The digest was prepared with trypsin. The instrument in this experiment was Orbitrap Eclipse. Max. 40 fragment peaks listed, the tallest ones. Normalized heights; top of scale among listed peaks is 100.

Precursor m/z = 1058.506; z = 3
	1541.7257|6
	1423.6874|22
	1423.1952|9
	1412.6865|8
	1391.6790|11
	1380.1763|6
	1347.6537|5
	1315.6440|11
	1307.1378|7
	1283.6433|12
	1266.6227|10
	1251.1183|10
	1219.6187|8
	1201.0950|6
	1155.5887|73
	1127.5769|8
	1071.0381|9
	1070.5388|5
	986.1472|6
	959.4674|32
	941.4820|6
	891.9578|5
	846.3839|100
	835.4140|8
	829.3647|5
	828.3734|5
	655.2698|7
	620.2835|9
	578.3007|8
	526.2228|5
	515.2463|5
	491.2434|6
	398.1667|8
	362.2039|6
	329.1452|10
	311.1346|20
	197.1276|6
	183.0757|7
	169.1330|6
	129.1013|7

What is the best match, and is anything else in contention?
EAQSQETM(+15.99)IEEVLKEEQPVLPEEENTK
Confidence: confident, 99%

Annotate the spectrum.
846.3839 y7
1155.5887 y10
959.4674 y8
1423.6874 y24²⁺ M+1
311.1346 b3-H2O
1283.6433 y11
1315.6440 y22²⁺
1266.6227 y11-NH3
329.1452 b3
1251.1183 y21²⁺
1423.1952 y24²⁺
620.2835 y5
1071.0381 y18²⁺ M+1
398.1667 b4-H2O
1412.6865 y12
835.4140 y14²⁺
578.3007 y10²⁺
129.1013 y1-H2O
183.0757 b2-H2O
1307.1378 y22-NH3²⁺
655.2698 b6-H2O
1541.7257 y13
941.4820 y16²⁺
197.1276 internal PV
362.2039 y3
491.2434 y4
169.1330 internal PV-CO
891.9578 y15²⁺
515.2463 internal KEEQ
1070.5388 y18²⁺
526.2228 b5-H2O
829.3647 y7-NH3
828.3734 y7-H2O

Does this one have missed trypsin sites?
1 missed, following K14.